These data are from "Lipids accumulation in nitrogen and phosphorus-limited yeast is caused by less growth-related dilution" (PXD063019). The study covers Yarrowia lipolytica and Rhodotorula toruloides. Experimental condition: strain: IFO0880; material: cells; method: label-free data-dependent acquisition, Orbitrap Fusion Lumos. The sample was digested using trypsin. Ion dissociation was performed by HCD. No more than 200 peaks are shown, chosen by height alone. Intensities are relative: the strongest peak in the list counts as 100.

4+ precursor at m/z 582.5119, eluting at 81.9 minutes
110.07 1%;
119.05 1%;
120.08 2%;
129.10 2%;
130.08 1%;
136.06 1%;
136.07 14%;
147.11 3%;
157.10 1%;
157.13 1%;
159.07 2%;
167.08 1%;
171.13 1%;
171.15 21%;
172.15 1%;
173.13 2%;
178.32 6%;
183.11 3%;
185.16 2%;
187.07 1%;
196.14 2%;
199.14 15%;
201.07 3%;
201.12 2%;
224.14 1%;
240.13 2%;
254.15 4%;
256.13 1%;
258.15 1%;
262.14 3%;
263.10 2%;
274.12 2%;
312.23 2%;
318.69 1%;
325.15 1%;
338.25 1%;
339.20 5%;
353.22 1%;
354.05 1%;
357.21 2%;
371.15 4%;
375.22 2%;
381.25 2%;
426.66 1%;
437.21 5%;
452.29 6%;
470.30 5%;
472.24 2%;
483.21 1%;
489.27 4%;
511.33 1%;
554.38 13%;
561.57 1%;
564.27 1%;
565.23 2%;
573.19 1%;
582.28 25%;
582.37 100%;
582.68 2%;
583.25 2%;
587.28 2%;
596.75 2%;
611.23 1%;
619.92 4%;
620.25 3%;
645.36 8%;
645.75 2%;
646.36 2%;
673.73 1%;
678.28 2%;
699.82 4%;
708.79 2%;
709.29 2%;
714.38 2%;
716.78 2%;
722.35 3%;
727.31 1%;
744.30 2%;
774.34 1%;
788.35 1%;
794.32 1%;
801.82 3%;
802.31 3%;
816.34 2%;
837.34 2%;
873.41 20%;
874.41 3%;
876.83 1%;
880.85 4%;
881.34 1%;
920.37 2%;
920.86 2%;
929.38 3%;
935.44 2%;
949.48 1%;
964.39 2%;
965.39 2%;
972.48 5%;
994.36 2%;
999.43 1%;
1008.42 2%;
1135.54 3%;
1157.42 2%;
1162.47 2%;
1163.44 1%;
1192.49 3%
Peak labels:
| m/z | ion |
|---|---|
| 147.11 | y1 +K |
| 262.14 | y2 +D |
| 375.22 | y3 +L |
| 489.27 | y4 +N |
| 645.36 | y6 +GV |
| 873.41 | y7 +C[Nethylmaleimide] |
| 437.21 | y7^2+ |
| 972.48 | y8 +V |
| 1135.54 | y9 +Y |
| 801.82 | y13^2+ |
| 837.34 | y14^2+ +A |
| 880.85 | y15^2+ +S |
| 929.38 | y16^2+ +P |
| 1008.42 | y18^2+ +SA |
| 199.14 | b2 +VV |
| 312.23 | b3 +I |
| 470.30 | b5 +SA |
| 964.39 | b10 |
| 1192.49 | b12 +PM |
| 129.10 | y1-H2O |
| 130.08 | y1-NH3 |
| 357.21 | y3-H2O |
| 472.24 | y4-NH3 |
| 920.37 | y16-H2O^2+ |
| 920.86 | y16-NH3^2+ |
| 381.25 | b4-H2O |
| 452.29 | b5-H2O |
| 171.15 | a2 |
| 157.10 | internal-GV |
| 159.07 | internal-SA |
| 173.13 | internal-IS-CO |
| 183.11 | internal-IS-H2O |
| 201.12 | internal-IS |
| 256.13 | internal-SAP |
| 136.07 | Y immonium |
| 172.15 | a2 13C |
| 646.36 | y6 13C |
| 802.31 | y13^2+ 13C |
| 874.41 | y7 13C |
| 881.34 | y15^2+ 13C |
| 965.39 | b10 13C |
Rank 1: VVISAPSADAPMYVC[Nethylmaleimide]GVNLDK with an iron(III) ion in place of three protons (+52.911 Da) (unlocalised)
Confidence: 90%
Measured neutral mass: 2326.018 Da